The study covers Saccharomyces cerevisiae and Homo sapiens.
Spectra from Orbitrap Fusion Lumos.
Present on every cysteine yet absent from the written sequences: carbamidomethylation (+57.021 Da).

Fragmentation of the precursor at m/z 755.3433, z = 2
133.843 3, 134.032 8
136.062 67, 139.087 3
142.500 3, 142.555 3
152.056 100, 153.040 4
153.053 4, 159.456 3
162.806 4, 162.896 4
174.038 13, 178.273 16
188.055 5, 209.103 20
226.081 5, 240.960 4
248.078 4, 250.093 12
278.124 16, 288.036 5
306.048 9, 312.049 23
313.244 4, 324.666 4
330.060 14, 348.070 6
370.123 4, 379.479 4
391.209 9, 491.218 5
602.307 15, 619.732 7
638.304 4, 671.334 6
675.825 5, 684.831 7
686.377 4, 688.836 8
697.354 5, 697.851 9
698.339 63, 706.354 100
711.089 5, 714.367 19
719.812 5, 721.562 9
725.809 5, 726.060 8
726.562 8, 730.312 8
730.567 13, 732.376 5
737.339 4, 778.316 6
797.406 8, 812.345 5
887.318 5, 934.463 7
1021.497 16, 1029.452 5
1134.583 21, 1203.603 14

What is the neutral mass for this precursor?
From (m/z − 1.00728) × 2 we get 1508.672 Da.

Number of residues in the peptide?
It has 13 residues.

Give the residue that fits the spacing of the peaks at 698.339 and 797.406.
Gap 99.067: valine (V), residue mass 99.068.

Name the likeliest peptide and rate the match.
1. AHS[+79.9663]ISHVPGTHMR - 99%

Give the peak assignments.
209.103 [b2] | 278.124 [b3-H3PO4] | 391.209 [b4-H3PO4] | 602.307 [y11-H3PO4++] | 698.339 [y6] | 706.354 [precursor-H3PO4++] | 714.367 [b7-H3PO4] | 797.406 [y7] | 812.345 [b7] | 934.463 [y8] | 1021.497 [y9] | 1134.583 [y10] | 1203.603 [y11-H3PO4]

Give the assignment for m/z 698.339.
m/z 698.339 is y6: the last 6 residues (PGTHMR), charge 1+.